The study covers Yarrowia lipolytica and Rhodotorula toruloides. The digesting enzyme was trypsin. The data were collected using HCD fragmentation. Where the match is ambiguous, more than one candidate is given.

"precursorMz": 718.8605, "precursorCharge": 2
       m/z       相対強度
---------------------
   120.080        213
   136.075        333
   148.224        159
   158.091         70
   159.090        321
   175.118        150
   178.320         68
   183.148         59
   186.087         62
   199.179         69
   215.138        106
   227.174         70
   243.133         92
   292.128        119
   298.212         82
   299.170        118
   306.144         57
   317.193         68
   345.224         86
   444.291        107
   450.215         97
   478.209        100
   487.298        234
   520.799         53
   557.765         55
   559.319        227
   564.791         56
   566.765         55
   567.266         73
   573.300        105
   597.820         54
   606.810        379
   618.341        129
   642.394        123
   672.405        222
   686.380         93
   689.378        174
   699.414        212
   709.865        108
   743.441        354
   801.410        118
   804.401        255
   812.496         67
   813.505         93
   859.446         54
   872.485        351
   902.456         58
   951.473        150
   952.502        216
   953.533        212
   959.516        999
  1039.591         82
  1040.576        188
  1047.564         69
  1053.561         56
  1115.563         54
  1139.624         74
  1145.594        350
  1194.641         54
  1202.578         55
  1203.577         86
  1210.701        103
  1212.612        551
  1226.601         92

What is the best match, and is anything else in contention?
AGYWSEAIDVAVR
Confidence: 0.99
Next best: none in contention

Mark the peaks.
- 136.075: imm. Y
- 158.091: y1-NH3
- 159.090: imm. W
- 175.118: y1
- 292.128: b3
- 345.224: y3
- 444.291: y4
- 450.215: a4
- 478.209: b4
- 559.319: y5
- 564.791: y10-NH3++
- 573.300: y10++
- 672.405: y6
- 709.865: p-H2O++
- 743.441: y7
- 872.485: y8
- 959.516: y9
- 1145.594: y10